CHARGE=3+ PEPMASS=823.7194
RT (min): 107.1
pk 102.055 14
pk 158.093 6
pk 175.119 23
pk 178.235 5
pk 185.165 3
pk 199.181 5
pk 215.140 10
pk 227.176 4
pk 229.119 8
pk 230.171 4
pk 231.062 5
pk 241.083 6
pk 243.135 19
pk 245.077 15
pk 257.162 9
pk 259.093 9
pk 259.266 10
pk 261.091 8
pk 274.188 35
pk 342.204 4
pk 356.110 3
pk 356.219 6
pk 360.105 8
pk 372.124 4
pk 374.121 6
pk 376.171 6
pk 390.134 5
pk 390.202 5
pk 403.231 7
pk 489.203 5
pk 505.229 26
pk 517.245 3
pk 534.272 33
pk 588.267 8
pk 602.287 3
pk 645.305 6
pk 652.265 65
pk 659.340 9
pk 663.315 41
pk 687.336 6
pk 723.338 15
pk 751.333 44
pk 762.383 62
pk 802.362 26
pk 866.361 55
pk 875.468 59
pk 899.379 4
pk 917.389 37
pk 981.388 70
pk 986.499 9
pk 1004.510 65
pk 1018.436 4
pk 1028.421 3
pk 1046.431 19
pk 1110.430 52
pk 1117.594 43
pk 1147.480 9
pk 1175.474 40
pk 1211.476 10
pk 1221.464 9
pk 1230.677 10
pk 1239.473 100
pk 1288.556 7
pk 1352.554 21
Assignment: [TMT6plex]-C[Carbamidomethyl]DM[Oxidation]VDDEELLELVEMEVR (99%)
Monoisotopic mass: 2468.1324 Da | Bond coverage: 17 of 17 | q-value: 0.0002 | Order taken from the database: none
Assigned peaks:
pk 102.055 14 (E immonium)
pk 158.093 6 (y1-NH3)
pk 175.119 23 (y1)
pk 178.235 5 (n/a)
pk 185.165 3 (n/a)
pk 199.181 5 (internal LL-CO)
pk 215.140 10 (internal EL-CO)
pk 227.176 4 (internal LL)
pk 229.119 8 (internal VE)
pk 230.171 4 (tag ion)
pk 231.062 5 (internal DD)
pk 241.083 6 (internal EE-H2O)
pk 243.135 19 (internal EL)
pk 245.077 15 (internal DE)
pk 257.162 9 (y2-NH3)
pk 259.093 9 (internal EE)
pk 259.266 10 (n/a)
pk 261.091 8 (internal EM)
pk 274.188 35 (y2)
pk 342.204 4 (internal ELV)
pk 356.110 3 (internal DEE-H2O)
pk 356.219 6 (internal ELL)
pk 360.105 8 (internal DDE)
pk 372.124 4 (internal EME-H2O)
pk 374.121 6 (internal DEE)
pk 376.171 6 (n/a)
pk 390.134 5 (internal EME)
pk 390.202 5 (b1)
pk 403.231 7 (y3)
pk 489.203 5 (internal VEME)
pk 505.229 26 (b2)
pk 517.245 3 (y4-NH3)
pk 534.272 33 (y4)
pk 588.267 8 (b3-CH4SO)
pk 602.287 3 (n/a)
pk 645.305 6 (y5-H2O)
pk 652.265 65 (b3)
pk 659.340 9 (n/a)
pk 663.315 41 (y5)
pk 687.336 6 (b4-CH4SO)
pk 723.338 15 (a4)
pk 751.333 44 (b4)
pk 762.383 62 (y6)
pk 802.362 26 (b5-CH4SO)
pk 866.361 55 (b5)
pk 875.468 59 (y7)
pk 899.379 4 (n/a)
pk 917.389 37 (b6-CH4SO)
pk 981.388 70 (b6)
pk 986.499 9 (y8-H2O)
pk 1004.510 65 (y8)
pk 1018.436 4 (n/a)
pk 1028.421 3 (n/a)
pk 1046.431 19 (b7-CH4SO)
pk 1110.430 52 (b7)
pk 1117.594 43 (y9)
pk 1147.480 9 (n/a)
pk 1175.474 40 (b8-CH4SO)
pk 1211.476 10 (a8)
pk 1221.464 9 (b8-H2O)
pk 1230.677 10 (y10)
pk 1239.473 100 (b8)
pk 1288.556 7 (b9-CH4SO)
pk 1352.554 21 (b9)

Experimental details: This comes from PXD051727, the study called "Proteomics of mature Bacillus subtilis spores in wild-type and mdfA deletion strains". Taxon: Bacillus subtilis PY79. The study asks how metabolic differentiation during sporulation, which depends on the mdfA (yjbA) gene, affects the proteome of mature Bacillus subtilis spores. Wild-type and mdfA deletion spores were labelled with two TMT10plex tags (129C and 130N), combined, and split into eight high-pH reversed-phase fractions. Recorded for this sample: strain: PY79; material: mature spores; extract: high pH reversed-phase peptide fraction; fraction: 1. Digest: trypsin. The peptides were measured on Orbitrap Fusion.